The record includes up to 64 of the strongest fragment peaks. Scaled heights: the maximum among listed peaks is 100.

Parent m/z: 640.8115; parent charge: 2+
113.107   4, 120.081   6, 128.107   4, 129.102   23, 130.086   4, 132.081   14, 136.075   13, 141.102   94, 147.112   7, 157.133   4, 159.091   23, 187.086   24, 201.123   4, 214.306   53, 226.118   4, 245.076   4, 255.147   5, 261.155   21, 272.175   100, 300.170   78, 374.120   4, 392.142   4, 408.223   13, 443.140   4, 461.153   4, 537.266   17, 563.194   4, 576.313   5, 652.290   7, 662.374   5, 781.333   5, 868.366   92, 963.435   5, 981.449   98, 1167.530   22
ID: IWISEDEFNK - confident, 99%
Chemical formula: C59H85N13O19
Monoisotopic mass: 1279.6085 Da
Precursor mass error: -0.0 ppm
Matched intensity: 69%
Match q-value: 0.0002
Protein: Tetrahydrodipicolinate N-succinyltransferase (NAMH_1583, B9L6I2)
Protein positions: 324-333
Order not fixed by the main ion series: none
Peaks accounted for: 147.11 [y1], 261.16 [y2], 408.22 [y3], 537.27 [y4], 652.29 [y5], 781.33 [y6], 868.37 [y7], 981.45 [y8], 1167.53 [y9], 300.17 [b2], 129.10 [y1-H2O], 130.09 [y1-NH3], 963.44 [y8-H2O], 272.18 [a2], 201.12 [int(IS)], 245.08 [int(ED)], 374.12 [int(EDE)], 392.14 [int(DEF)], 461.15 [int(SEDE)], 120.08 [F immonium], 159.09 [W immonium]

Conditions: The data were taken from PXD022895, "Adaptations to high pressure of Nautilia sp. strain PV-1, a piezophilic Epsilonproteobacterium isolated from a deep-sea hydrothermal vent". Organism: Nautilia sp. PV-1. The study examines how hydrostatic pressure affects protein expression in a piezophilic, thermophilic, chemolithoautotrophic deep-sea vent bacterium. Cells were grown in a high-pressure continuous culture at high pressure (20 MPa) and low pressure, and in low-pressure batch culture, and compared by label-free spectral-counting proteomics with two biological and two technical replicates. Conditions of this sample: strain: PV-1; material: cells; genome: NZ_CP026530. Protease for the digest: trypsin. The instrument in this experiment was Q Exactive HF.